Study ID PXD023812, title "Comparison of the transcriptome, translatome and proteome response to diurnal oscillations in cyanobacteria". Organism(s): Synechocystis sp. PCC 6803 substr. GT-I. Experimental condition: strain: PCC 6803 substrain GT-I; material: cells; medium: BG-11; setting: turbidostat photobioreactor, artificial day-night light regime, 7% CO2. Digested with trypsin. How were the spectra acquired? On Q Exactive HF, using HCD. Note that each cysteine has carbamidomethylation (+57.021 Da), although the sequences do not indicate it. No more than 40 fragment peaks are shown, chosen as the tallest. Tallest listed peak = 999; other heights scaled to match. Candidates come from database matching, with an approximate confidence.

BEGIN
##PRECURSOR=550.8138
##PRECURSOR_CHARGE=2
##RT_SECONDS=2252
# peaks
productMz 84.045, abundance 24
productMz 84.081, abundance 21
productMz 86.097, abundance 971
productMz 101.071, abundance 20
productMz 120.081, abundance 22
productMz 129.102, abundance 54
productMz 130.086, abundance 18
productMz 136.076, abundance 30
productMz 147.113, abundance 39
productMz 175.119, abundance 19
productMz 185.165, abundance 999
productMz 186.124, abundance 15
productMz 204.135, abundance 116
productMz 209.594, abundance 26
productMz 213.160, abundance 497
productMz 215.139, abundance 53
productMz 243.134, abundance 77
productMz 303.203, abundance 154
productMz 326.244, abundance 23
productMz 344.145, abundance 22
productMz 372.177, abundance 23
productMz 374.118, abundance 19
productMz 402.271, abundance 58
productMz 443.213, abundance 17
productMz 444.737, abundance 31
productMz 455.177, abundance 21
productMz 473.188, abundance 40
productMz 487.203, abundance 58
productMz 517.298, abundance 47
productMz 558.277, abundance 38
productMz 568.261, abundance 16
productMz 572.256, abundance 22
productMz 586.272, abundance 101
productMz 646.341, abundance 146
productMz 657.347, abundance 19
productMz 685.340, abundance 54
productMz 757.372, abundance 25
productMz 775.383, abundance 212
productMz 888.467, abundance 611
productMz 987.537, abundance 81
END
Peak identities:
* 185.165 = a2
* 86.097 = Imm-L/I
* 888.467 = y8
* 213.160 = b2
* 775.383 = y7
* 303.203 = y3
* 646.341 = y6
* 204.135 = y2
* 987.537 = y9
* 243.134 = internal LE
* 487.203 = internal LEED
* 402.271 = y4
* 129.102 = y1-H2O
* 215.139 = internal LE-CO
* 517.298 = y5
* 473.188 = internal EEDV
* 147.113 = y1
* 444.737 = y8++
* 757.372 = y7-H2O
* 84.045 = Imm-E-H2O
* 372.177 = internal LEE
* 326.244 = b3
* 344.145 = internal EDV
* 84.081 = Imm-K-NH3
* 374.118 = internal EED
* 130.086 = y1-NH3
* 443.213 = internal EDVV
* 186.124 = y2-H2O
First choice: IVLEEDVVGK [secure, 99%]
Modifications: none | Formula: C49H85N11O17 | Bonds covered: 9 of 9 | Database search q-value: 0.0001 | Protein: Isopentenyl-diphosphate delta-isomerase (fni, P74287) | Organism: Synechocystis sp. | Residues the ladder does not order: none